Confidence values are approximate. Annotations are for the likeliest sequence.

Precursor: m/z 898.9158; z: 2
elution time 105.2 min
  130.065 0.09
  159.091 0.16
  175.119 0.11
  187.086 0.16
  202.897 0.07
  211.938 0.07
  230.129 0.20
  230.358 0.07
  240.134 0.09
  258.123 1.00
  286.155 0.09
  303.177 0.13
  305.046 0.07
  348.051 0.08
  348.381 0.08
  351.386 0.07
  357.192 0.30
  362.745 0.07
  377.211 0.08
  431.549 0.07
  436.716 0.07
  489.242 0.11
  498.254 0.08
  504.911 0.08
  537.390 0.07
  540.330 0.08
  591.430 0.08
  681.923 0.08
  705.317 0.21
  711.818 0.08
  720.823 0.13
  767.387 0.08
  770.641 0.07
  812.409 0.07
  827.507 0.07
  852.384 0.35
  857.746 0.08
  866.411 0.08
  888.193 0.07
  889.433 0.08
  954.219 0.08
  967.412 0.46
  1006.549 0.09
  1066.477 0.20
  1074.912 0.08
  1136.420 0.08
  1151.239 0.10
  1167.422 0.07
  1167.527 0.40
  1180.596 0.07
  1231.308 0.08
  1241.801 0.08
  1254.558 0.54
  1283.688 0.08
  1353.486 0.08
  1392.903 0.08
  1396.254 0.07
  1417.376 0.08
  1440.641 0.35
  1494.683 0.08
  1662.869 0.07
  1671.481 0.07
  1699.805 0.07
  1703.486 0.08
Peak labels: Imm-W at 159.091; y1 at 175.119; a2 at 230.129; b2 at 258.123; internal WV at 286.155; y2 at 303.177; b3 at 357.192; y4 at 489.242; y6 at 705.317; y12-H2O^2 at 711.818; y12^2 at 720.823; b7-H2O at 812.409; y7 at 852.384; y8 at 967.412; y9 at 1066.477; y10 at 1167.527; y11 at 1254.558; y12 at 1440.641
Potential peptides:
* AWVWSTVDFSEGEQR, probability 0.99
Mods: none; Calculated monoisotopic mass: 1795.8166 Da; Intensity explained: 57%; Taxon: Chlamydomonas reinhardtii; Measured neutral mass: 1795.817 Da

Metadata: The sample derives from Chlamydomonas reinhardtii. Conditions of this sample: material: soluble secretome of mating gametes; extract: SDS-PAGE gel slice, tryptic digest. Proteolysis was carried out with trypsin. Data acquired on Orbitrap Fusion.